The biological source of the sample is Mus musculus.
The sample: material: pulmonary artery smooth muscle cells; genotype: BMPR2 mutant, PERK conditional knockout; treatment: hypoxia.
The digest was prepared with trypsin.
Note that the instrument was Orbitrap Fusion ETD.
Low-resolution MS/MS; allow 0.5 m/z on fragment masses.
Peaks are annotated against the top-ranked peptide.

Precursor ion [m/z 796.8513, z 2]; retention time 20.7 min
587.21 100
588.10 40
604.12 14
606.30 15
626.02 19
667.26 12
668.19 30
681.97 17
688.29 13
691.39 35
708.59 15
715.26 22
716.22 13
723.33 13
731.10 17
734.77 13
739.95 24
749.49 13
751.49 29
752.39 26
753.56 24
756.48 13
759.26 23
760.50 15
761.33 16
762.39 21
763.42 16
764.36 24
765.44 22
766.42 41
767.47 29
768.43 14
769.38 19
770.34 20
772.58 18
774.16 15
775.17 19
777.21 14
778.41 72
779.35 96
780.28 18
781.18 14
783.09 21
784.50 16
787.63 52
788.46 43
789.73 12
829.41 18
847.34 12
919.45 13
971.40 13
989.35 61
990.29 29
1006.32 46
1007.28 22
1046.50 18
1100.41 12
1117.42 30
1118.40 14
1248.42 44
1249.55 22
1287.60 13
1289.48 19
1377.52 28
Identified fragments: 587.21 [y4+] | 715.26 [y5+ +Q] | 829.41 [y6+ +N] | 989.35 [y7+ +C(cam)] | 1117.42 [y8+ +Q] | 1248.42 [y9+ +M] | 1377.52 [y10+ +E] | 604.12 [b5+] | 764.36 [b6+ +C(cam)] | 1006.32 [b8+ +NQ] | 1289.48 [b10+ +PW] | 1100.41 [y8-NH3+] | 787.63 [precursor-H2O++] | 588.10 [y4+ iso1] | 716.22 [y5+ iso1] | 990.29 [y7+ iso1] | 1007.28 [b8+ iso1] | 1118.40 [y8+ iso1] | 1249.55 [y9+ iso1]
Call: SKEMQC(cam)NQPWER, probability 0.99
Formula: C65H101N21O22S2 | Error: +0.6 ppm | Organism: Mus musculus